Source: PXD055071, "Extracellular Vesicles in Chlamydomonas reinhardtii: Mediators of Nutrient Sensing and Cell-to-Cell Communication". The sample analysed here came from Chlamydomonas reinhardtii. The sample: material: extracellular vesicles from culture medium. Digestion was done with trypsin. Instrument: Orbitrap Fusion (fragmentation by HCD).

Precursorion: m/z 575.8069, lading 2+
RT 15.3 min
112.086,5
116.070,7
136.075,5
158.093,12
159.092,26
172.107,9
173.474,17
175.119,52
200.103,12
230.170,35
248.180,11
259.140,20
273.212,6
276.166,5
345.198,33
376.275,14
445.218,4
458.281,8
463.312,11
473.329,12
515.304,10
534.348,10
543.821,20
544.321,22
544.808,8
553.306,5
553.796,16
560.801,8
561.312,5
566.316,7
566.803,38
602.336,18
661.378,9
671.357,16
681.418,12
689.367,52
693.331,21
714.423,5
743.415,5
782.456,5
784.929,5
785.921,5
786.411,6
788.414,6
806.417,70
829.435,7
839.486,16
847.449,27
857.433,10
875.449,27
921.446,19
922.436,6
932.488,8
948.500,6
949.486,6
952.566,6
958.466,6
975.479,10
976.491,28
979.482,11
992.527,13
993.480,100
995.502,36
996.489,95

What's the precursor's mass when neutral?
Multiplying (m/z − 1.00728) by 2 gives a neutral mass of 1149.599 Da.

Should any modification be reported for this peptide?
Yes. Modification(s): a TMT 6/10/11-plex tag on the N-terminus.

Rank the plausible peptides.
[TMT6plex]-DLGSSWTR
Estimated confidence: 0.99

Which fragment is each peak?
mz,ion
806.417,y7+
175.119,y1+
689.367,b5+
566.803,parent-H2O++
230.170,intact tag
345.198,b1+
976.491,b7+
847.449,a6+
875.449,b6+
159.092,W immonium
693.331,y6+
259.140,y2-NH3+
602.336,b4+
671.357,b5-H2O+
158.093,y1-NH3+
515.304,b3+
857.433,b6-H2O+
458.281,b2+
948.500,a7+
276.166,y2+
112.086,R-NH3 immonium
445.218,y3-NH3+

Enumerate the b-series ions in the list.
b1, b2, b3, b4, b5, b6 and b7.

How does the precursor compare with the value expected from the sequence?
theoretical_mz=575.8063; error=+1.0 ppm.

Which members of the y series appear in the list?
y1, y2, y6 and y7.